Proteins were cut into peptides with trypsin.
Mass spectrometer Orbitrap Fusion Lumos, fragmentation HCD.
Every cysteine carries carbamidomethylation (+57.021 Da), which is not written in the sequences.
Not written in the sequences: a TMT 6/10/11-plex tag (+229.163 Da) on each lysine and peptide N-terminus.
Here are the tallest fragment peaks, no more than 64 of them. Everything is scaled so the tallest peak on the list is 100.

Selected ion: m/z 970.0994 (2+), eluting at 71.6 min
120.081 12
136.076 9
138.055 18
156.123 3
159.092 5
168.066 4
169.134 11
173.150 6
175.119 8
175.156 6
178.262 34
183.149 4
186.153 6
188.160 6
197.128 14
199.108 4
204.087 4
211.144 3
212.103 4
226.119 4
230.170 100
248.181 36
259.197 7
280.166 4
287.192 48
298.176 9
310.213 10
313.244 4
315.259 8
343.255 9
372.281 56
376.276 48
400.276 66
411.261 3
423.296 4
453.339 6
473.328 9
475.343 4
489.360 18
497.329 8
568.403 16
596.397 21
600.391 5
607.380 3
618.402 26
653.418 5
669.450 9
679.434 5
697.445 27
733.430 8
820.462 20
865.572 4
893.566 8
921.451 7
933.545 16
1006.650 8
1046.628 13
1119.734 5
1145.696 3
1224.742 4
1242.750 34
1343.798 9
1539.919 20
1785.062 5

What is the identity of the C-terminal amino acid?
Lysine, i.e. K.

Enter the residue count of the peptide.
Number of residues: 14.

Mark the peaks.
y1 at 376.276; y2 at 489.360; y3 at 618.402; y4 at 733.430; y5 at 820.462; y6 at 933.545; y7 at 1046.628; y8 at 1145.696; y9 at 1242.750; y10 at 1343.798; y12 at 1539.919; b1 at 287.192; b2 at 400.276; b3 at 497.329; b4 at 596.397; b5 at 697.445; b7 at 893.566; b8 at 1006.650; b9 at 1119.734; y3-H2O at 600.391; y9-H2O at 1224.742; b5-H2O at 679.434; a1 at 259.197; a2 at 372.281; a4 at 568.403; a5 at 669.450; a7 at 865.572; internal-PV-CO at 169.134; internal-LP-CO at 183.149; internal-PV at 197.128; internal-TP at 199.108; internal-LP at 211.144; internal-PVT-H2O at 280.166; internal-PVT at 298.176; internal-LPV at 310.213; internal-LPVT at 411.261; internal-PVLL at 423.296; internal-PVTPVL at 607.380; cleaved tag at 230.170

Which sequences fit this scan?
  GLPVTPVLLSDELK | 99%

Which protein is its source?
Diphosphomevalonate decarboxylase (Mvd, G3GRT8), residues 343 to 356.

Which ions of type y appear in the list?
y1, y2, y3, y4, y5, y6, y7, y8, y9, y10 and y12.

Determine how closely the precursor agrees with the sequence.
Calculated m/z: 970.0976; error: +1.8 ppm.